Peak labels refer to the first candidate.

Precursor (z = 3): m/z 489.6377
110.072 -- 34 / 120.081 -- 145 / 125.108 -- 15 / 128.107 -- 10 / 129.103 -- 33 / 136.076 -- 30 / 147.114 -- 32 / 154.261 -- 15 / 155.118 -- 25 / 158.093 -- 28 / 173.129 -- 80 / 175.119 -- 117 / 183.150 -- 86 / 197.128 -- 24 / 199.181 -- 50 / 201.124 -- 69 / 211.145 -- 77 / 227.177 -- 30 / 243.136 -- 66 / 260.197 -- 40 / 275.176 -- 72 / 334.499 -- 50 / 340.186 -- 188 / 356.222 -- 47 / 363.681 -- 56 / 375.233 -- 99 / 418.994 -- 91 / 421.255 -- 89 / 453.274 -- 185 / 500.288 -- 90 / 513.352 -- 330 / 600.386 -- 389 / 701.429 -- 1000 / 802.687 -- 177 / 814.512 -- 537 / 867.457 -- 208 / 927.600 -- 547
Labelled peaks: y_1 +K 147.114; y_4 +PLR 513.352; y_5 +S 600.386; y_6 +T 701.429; y_7 +L 814.512; y_8 +L 927.600; b_2 +LS 201.124; y_1-H2O 129.103; a_2 173.129; int. PL-CO 183.150; int. LL-CO 199.181; int. PL 211.145; int. LL 227.177; int. LE 243.136; int. PLE 340.186; int. LEL 356.222; int. PLEL 453.274
Likeliest peptide: LSPLELLTSPLRK
Probability correct: 99%
Modifications: none; Precursor mass error: +3.0 ppm; Bonds covered: 7 of 12; Protein: Putative Myb-like DNA-binding domain protein (BN1205_059725, A0A125YGJ1); Position in protein: 1062-1074; Protein's organism: Toxoplasma gondii

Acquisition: The study's record names Homo sapiens and Toxoplasma gondii RH. Sample details: strain: RH AP2XII-1 mAID / AP2XI-2 mAID; material: infected human foreskin fibroblast cells; genotype: AP2XII-1 and AP2XI-2 conditional double knockdown (auxin-inducible degron); treatment: indole-3-acetic acid (AP2 depletion); time: 48 h; medium: DMEM with 10% fetal bovine serum. Peptides were produced with trypsin as the protease. Analysis was carried out on Q Exactive HF.